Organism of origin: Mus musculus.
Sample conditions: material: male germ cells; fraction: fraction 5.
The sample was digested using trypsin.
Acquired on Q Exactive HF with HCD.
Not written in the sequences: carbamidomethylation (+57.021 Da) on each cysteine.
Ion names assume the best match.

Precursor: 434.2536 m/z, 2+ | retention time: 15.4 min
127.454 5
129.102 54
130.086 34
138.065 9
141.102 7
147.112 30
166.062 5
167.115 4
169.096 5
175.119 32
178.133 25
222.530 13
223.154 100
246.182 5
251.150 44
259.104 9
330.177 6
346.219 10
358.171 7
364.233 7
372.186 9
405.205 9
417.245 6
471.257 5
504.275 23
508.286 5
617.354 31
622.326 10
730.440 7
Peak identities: a2 at 223.154; y1-H2O at 129.102; b2 at 251.150; y1-NH3 at 130.086; y6 at 617.354; y1 at 147.112; y5 at 504.275; b6 at 622.326; b3-H2O at 346.219; int(ISGN) at 372.186; int(SGN) at 259.104; b3 at 364.233; y7 at 730.440; int(SGNV) at 358.171; y4 at 417.245; y2 at 246.182; b5 at 508.286
Proposed peptides: {"HIISGNVK": "almost certain, 99%"}
Chemical formula: C38H66N12O11
Monoisotopic mass: 866.4974 Da
Error: -5.5 ppm
Intensity explained: 76%
Cleavages seen: 7 of 7
Organism: Mus musculus
Measured neutral mass: 866.493 Da
Residues whose order the peaks leave open: none